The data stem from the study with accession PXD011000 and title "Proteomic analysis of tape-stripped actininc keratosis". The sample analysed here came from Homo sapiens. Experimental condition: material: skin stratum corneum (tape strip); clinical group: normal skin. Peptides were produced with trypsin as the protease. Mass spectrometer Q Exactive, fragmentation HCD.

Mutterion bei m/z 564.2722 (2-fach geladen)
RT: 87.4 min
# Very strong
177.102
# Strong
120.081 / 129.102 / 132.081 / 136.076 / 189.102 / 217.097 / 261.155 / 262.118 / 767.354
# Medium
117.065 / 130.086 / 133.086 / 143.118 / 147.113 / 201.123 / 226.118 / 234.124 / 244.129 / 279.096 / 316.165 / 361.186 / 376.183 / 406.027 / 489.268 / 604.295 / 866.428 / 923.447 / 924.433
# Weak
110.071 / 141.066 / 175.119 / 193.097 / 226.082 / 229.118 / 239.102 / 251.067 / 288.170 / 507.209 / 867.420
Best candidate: [Carbamidomethyl]-FGVYDIDNK
How sure: probable
Modifications: carbamidomethylation on the N-terminus; Monoisotopic mass: 1126.5295 Da; Intensity explained: 73%; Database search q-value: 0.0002; From protein: Copine-3 (CPNE3, O75131); Location: 77-85; Residues whose order the peaks leave open: none
Fragment annotation:
mz,ion
177.102,a1
262.118,b2
136.076,Y immonium
129.102,y1-18
261.155,y2
120.081,F immonium
767.354,y6
147.113,y1
376.183,y3
923.447,y8
604.295,y5
489.268,y4
234.124,a2
361.186,b3
130.086,y1-17
866.428,y7
201.123,DI-28 internal
244.129,y2-17
279.096,YD internal
507.209,YDID internal
229.118,DI internal